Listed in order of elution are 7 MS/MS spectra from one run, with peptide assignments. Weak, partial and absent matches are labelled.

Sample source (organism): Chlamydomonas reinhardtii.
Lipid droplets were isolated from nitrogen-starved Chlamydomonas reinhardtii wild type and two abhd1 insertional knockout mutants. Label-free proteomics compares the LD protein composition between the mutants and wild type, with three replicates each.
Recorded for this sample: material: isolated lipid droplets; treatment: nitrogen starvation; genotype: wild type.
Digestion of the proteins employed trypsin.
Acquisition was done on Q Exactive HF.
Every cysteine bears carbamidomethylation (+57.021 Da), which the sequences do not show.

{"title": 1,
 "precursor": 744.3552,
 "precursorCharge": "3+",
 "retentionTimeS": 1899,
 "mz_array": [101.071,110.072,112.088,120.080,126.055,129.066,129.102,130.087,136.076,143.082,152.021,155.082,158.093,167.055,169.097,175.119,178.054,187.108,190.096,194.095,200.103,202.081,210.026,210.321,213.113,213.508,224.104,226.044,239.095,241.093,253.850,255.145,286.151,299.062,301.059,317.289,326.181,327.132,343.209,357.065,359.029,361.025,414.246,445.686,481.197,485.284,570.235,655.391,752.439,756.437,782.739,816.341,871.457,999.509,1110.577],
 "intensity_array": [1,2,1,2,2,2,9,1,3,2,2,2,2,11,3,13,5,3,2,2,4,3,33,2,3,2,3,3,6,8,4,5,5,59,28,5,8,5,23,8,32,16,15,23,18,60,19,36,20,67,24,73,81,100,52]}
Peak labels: 175.119 = y(1) +R, 343.209 = y(3) +PA, 414.246 = y(4) +A, 485.284 = y(5) +A, 655.391 = y(7) +GI, 756.437 = y(8) +T, 871.457 = y(9) +D, 999.509 = y(10) +Q, 445.686 = b(9)++, 158.093 = y(1)-NH3, 326.181 = y(3)-NH3, 129.066 = internal-AG, 143.082 = internal-AA, 169.097 = internal-AP, 200.103 = internal-AQ, 101.071 = imm Q, 112.088 = imm R-NH3
Putative IDs: {"M[Oxidation]NKDEAAGGAAAQQDTGIAAPAR selected as M+1": "90%"}
PTMs: oxidation on M1; Elemental formula: C89H148N30O35S; Protein: SEC7 domain-containing protein (CHLRE_09g390319v5, A0A2K3DE29); Residues: 1052-1074; Residues whose order the peaks leave open: M1-G9, A10-Q13, G17-I18, P21-A22

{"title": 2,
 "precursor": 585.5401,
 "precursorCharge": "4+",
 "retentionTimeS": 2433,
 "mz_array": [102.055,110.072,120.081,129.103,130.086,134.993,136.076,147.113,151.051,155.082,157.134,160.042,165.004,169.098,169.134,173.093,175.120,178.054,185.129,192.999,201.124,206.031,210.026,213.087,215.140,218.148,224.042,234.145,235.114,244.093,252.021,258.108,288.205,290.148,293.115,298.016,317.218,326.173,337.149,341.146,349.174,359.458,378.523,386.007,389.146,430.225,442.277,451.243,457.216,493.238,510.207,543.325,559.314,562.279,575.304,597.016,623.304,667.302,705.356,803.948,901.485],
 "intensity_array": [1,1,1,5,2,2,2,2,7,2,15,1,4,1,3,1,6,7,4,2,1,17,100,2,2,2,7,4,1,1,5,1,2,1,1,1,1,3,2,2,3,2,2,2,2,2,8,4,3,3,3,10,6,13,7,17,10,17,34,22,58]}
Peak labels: 147.113 = y(1) +K, 218.148 = y(2) +A, 317.218 = y(3) +V, 705.356 = y(6) +MEQ, 901.485 = y(8) +PV, 451.243 = y(8)++, 185.129 = b(2) +AI, 129.103 = y(1)-H2O, 130.086 = y(1)-NH3, 201.124 = y(2)-NH3, 157.134 = a(2), 326.173 = internal-EPV, 389.146 = internal-MEQ, 102.055 = imm E, 110.072 = imm H
Putative IDs: {"AIATEEHDNKQAEPVMEQVAK selected as M+1": "90%"}
PTMs: none; Elemental formula: C98H160N28O36S; Protein: peptidylprolyl isomerase (CHLRE_02g092250v5, A0A2K3E1B6); Residues: 2-22; Residues whose order the peaks leave open: A1-I2, A3-E13, P14-V15, M16-Q18

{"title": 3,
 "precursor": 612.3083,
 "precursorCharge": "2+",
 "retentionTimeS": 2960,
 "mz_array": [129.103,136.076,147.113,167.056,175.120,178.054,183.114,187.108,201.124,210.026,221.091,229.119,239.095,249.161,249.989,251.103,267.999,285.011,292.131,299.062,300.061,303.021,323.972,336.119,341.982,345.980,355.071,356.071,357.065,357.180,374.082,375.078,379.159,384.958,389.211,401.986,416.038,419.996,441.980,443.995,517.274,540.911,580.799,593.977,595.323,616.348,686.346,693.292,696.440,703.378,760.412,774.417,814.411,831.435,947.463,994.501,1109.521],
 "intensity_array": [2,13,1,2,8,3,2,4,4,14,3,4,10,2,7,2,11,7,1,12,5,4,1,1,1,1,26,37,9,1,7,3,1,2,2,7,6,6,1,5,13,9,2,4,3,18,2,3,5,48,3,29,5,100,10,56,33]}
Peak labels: 175.120 = y(1) +R, 389.211 = y(3) +VD, 517.274 = y(4) +Q, 616.348 = y(5) +V, 703.378 = y(6) +S, 774.417 = y(7) +A, 831.435 = y(8) +G, 994.501 = y(9) +Y, 1109.521 = y(10) +D, 229.119 = b(2) +LD, 686.346 = y(6)-NH3, 814.411 = y(8)-NH3, 201.124 = a(2), 187.108 = internal-SV, 221.091 = internal-YG, 292.131 = internal-YGA, 336.119 = internal-DYG, 136.076 = imm Y
Putative IDs: {"LDYGASVQVDR selected as M+1": "99%"}
PTMs: none; Elemental formula: C52H83N15O19; Protein: Uncharacterized protein (CHLRE_09g410900v5, A8J4P7); Residues: 120-130; Residues whose order the peaks leave open: V9-D10

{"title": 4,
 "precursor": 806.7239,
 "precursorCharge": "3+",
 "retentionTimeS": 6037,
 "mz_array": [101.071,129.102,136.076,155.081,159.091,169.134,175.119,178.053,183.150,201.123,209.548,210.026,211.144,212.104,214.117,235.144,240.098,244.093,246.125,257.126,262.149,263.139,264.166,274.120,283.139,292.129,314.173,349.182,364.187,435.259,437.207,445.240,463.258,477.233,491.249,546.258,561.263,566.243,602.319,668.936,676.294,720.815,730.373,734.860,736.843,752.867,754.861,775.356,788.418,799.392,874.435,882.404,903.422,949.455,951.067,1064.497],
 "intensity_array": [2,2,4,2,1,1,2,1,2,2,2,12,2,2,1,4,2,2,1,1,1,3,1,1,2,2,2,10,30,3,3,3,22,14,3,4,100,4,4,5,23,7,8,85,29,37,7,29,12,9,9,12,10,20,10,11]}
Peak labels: 175.119 = y(1) +R, 262.149 = y(2) +S, 349.182 = y(3) +S, 561.263 = y(5) +PD, 676.294 = y(6) +D, 775.356 = y(7) +V, 903.422 = y(8) +Q, 155.081 = b(2)-H2O, 283.139 = b(3)-H2O, 730.373 = internal-PLYQLD, 101.071 = imm Q, 136.076 = imm Y
Putative IDs: {"ATQPLYQLDLDQQQVDPDSSR selected as M+1": "90%"}
PTMs: none; Elemental formula: C102H161N29O39; Protein: Uncharacterized protein (CHLRE_01g009400v5, A0A2K3E5B1); Residues: 653-673; Residues whose order the peaks leave open: A1-Q13, P17-D18

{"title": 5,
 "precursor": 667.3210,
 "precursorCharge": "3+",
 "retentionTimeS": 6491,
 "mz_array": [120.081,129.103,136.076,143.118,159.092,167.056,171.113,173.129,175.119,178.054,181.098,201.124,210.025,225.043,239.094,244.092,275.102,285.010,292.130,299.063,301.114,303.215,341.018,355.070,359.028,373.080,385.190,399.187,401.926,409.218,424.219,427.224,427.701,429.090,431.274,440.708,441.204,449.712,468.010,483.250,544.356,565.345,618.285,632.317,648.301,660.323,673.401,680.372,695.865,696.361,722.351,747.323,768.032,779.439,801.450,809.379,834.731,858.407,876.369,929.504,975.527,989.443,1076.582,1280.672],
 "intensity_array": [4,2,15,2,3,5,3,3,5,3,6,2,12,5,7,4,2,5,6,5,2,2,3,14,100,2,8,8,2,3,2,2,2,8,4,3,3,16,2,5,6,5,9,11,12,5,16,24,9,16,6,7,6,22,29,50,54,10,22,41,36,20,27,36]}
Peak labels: 175.119 = y(1) +R, 618.285 = y(5), 747.323 = y(6) +E, 876.369 = y(7) +E, 989.443 = y(8) +L, 399.187 = b(6)++, 449.712 = b(7)++ +T, 440.708 = b(7)-H2O++, 441.204 = b(7)-NH3++, 159.092 = imm W
Putative IDs: {"DRGW[Dioxidation]IHTLLEEAENER": "35%"}

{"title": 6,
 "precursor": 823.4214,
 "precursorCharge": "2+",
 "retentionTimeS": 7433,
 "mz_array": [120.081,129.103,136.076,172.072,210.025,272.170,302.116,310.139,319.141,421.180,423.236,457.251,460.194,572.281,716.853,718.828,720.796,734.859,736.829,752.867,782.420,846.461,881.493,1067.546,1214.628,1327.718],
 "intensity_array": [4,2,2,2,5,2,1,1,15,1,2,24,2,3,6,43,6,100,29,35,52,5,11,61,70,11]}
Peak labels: 272.170 = y(2) +PR, 457.251 = y(4) +GQ, 572.281 = y(5) +N[Deamidated], 782.420 = y(7) +PI, 881.493 = y(8) +V, 1067.546 = y(10) +GE, 1214.628 = y(11) +F, 1327.718 = y(12) +L, 172.072 = b(2) +NG, 319.141 = b(3) +F, 302.116 = b(3)-NH3, 120.081 = imm F
Putative IDs: {"NGFLFGEVPIN[Deamidated]GQPR": "99%"}
PTMs: deamidation on N11; Elemental formula: C75H112N20O22; Residues whose order the peaks leave open: N1-G2, G6-E7, P9-I10, G12-Q13, P14-R15

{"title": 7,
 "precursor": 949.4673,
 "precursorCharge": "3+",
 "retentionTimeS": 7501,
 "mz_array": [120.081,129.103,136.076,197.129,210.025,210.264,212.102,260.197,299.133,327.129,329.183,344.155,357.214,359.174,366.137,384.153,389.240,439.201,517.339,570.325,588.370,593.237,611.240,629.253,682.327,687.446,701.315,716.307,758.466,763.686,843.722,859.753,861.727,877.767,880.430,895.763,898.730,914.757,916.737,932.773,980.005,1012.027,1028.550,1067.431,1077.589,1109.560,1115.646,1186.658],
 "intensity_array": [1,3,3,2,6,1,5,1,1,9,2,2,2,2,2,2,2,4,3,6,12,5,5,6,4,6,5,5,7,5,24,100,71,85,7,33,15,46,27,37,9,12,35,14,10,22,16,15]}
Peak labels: 260.197 = y(2) +IK, 389.240 = y(3) +E, 517.339 = y(4) +K, 588.370 = y(5) +A, 687.446 = y(6) +V, 758.466 = y(7) +A, 1115.646 = y(11), 1186.658 = y(12) +A, 1012.027 = y(19)++, 629.253 = b(8), 1067.431 = b(12), 129.103 = y(1)-H2O, 611.240 = b(8)-H2O, 120.081 = imm F
Putative IDs: {"AGPGGDSSPPPM[Oxidation]PNFSFASQAAAVAKEIK selected as M+1": "85%"}
PTMs: oxidation on M12; Elemental formula: C125H193N33O41S; Protein: Uncharacterized protein (CHLRE_10g424450v5, A8ICB0); Residues: 18-46; Residues whose order the peaks leave open: A1-S8, P11-M12, P13-F17, S19-A22, I28-K29